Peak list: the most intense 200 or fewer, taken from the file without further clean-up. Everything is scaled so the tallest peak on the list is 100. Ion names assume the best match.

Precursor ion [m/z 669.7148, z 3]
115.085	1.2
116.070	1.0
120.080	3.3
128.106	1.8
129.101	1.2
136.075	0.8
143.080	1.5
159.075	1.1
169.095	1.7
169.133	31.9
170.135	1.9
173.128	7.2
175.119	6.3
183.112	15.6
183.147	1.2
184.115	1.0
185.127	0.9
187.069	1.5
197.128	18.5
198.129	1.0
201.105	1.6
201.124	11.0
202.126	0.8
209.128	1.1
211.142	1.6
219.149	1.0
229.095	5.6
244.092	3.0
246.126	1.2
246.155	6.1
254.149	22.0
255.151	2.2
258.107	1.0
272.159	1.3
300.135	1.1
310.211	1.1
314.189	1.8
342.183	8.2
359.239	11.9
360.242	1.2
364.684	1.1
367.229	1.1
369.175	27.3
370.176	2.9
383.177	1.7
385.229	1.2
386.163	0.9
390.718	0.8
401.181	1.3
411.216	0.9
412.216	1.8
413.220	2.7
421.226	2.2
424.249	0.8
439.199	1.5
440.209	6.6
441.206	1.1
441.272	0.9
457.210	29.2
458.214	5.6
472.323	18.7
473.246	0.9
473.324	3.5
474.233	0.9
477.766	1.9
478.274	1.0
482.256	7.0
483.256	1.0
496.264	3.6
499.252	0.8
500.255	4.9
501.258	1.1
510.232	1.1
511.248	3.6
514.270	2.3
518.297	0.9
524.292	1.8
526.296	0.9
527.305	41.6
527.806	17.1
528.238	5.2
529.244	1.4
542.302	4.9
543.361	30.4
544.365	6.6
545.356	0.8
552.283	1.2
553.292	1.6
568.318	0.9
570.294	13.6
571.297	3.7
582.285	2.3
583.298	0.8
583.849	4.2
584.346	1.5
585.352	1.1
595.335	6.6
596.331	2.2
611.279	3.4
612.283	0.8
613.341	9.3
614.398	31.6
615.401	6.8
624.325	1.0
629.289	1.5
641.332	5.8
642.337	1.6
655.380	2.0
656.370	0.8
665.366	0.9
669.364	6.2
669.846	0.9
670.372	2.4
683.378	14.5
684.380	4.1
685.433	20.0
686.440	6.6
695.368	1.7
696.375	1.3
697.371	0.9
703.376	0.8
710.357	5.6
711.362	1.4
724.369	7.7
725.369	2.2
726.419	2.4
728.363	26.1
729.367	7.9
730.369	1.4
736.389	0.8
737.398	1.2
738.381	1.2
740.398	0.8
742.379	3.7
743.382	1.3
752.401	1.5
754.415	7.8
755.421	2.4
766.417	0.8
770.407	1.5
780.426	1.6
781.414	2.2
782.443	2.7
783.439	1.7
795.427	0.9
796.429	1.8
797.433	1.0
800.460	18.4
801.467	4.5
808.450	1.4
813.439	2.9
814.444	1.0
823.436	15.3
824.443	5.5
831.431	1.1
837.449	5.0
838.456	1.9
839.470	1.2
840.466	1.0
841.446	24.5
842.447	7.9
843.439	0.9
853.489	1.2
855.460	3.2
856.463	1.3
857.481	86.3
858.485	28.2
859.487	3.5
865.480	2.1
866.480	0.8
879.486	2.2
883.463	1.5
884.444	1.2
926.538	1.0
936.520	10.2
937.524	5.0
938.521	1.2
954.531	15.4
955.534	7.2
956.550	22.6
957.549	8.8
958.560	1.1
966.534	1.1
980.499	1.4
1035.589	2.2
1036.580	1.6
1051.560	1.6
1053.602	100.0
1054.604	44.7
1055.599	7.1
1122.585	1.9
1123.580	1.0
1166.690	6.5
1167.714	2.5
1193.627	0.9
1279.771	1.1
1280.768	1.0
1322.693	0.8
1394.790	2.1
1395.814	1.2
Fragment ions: y1+ (175.119), y2+ (246.155), y3+ (359.239), y4+ (472.323), y5+ (543.361), y6+ (614.398), y7+ (685.433), y8+ (800.460), y9+ (857.481), y10+ (956.550), y11+ (1053.602), y11++ (527.305), y12+ (1166.690), y12++ (583.849), y13+ (1279.771), y14+ (1394.790), b2+ (201.124), b3+ (272.159), b5+ (500.255), b6+ (613.341), b7+ (728.363), b8+ (841.446), b9+ (954.531), b13+ (1322.693), y8-H2O+ (782.443), y9-H2O+ (839.470), y11-H2O+ (1035.589), y11-H2O++ (518.297), b2-H2O+ (183.112), b3-H2O+ (254.149), b7-H2O+ (710.357), b8-H2O+ (823.436), b9-H2O+ (936.520), a2+ (173.128), a9+ (926.538), int AA-CO (115.085), int AA (143.080), int DA-CO (159.075), int AP (169.095), int PV-CO (169.133), int LP-CO (183.147), int AI (185.127), int DA (187.069), int PV (197.128), int LP (211.142), int GDA (244.092), int DAA (258.107), int APM (300.135), int LPV (310.211), int PMI (342.183), int PVGD (369.175), int TAPM (401.181), int APMI (413.220), int PMID (457.210), int PVGDAA (511.248), int PMIDI (570.294), int PMIDIL (683.378), int PV-CO iso1 (170.135), b2-H2O+ iso1 (184.115), int PV iso1 (198.129), b2+ iso1 (202.126), b3-H2O+ iso1 (255.151), y3+ iso1 (360.242), int PVGD iso1 (370.176), int PMID iso1 (458.214), y4+ iso1 (473.324), b5+ iso1 (501.258), y11++ iso1 (527.806), y5+ iso1 (544.365), int PMIDI iso1 (571.297), y12++ iso1 (584.346), y6+ iso1 (615.401), int PMIDIL iso1 (684.380), y7+ iso1 (686.440), b7-H2O+ iso1 (711.362), b7+ iso1 (729.367), b7+ iso2 (730.369), y8-H2O+ iso1 (783.439), y8+ iso1 (801.467), b8-H2O+ iso1 (824.443), b8+ iso1 (842.447), y9+ iso1 (858.485), y9+ iso2 (859.487), b9-H2O+ iso1 (937.524), b9-H2O+ iso2 (938.521), b9+ iso1 (955.534), y10+ iso1 (957.549), y10+ iso2 (958.560), y11+ iso1 (1054.604), y11+ iso2 (1055.599), y13+ iso1 (1280.768)
Suggested sequence: VTAPMIDILPVGDAAAIIAR
Est. probability: 99%
Alternative assignments: nothing close
Calculated mass: 2006.1234 Da
Precursor error: -0.4 ppm
Intensity explained: 82%
Backbone bonds with an ion: 17 of 19
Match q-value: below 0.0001
Order not shown by the fragments: V1-T2, P4-M5

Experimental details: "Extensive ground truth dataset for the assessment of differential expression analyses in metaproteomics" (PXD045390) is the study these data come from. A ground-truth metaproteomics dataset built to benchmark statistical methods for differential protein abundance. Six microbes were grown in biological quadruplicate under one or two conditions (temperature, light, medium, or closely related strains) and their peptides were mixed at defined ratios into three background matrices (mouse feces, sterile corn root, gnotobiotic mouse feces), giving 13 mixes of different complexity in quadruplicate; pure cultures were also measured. FASP (pure cultures, matrix 1) or S-Trap (matrices 2, 3) lysis and tryptic digestion, C18 desalting; peptides mixed at defined ratios; 1 µg on 75 cm C18 nanoLC, 140 min gradient, Orbitrap Exploris 480 DDA top15. Protease used: trypsin. MS/MS on Orbitrap Exploris 480, fragmentation by HCD.